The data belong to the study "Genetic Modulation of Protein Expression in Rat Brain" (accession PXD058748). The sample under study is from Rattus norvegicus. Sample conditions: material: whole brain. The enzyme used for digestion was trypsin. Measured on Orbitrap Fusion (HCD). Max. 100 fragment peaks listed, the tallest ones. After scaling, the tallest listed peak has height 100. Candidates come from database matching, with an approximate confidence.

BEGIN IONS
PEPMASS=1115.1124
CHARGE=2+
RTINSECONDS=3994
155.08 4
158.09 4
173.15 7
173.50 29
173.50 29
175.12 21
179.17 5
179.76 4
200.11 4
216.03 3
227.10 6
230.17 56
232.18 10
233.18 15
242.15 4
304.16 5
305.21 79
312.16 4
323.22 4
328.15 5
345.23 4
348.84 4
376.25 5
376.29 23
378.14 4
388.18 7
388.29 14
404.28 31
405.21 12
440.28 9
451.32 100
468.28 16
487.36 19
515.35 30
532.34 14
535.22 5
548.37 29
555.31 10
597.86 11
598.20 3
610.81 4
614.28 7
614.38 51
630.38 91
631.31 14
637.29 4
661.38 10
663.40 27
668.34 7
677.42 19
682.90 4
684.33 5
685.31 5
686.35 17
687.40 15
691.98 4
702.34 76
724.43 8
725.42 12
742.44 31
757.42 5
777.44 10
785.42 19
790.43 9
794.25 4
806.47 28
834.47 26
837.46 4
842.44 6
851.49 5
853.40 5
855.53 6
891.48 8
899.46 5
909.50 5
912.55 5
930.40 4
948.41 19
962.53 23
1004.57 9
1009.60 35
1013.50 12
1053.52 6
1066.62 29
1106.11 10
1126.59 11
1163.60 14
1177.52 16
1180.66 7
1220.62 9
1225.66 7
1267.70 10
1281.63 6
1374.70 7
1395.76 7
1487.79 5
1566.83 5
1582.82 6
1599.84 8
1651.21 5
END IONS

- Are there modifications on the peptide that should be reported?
  Yes, the peptide is modified: a TMTpro tag on the N-terminus and a TMTpro tag on K15.

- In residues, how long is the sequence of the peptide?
  Peptide length = 15 residues.

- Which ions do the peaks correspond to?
  451.32 → y1 +K(tmtpro)
663.40 → y3 +PD
777.44 → y4 +N
891.48 → y5 +N
1004.57 → y6 +I
468.28 → b1 +(tmtpro)-Y
555.31 → b2 +S
686.35 → b3 +M
785.42 → b4 +V
842.44 → b5 +G
899.46 → b6 +G
1013.50 → b7 +N
1126.59 → b8 +L
1225.66 → b9 +V
1566.83 → b12 +INN
668.34 → b3-H2O
440.28 → a1
757.42 → a4
1106.11 → p-H2O++
305.21 → whole tag

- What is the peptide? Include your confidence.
  (tmtpro)-YSMVGGNLVINNPDK(tmtpro)
Confidence: 99%
Another precursor seems to contribute: (tmtpro)-VQEEFDIDMDAPETER, 2+, precursor 1114.52. Ions: y1 175.12, y2 304.16, y3 405.21, b2 532.34, y5 631.31, b3 661.38, y6 702.34, b4 790.43, y8 948.41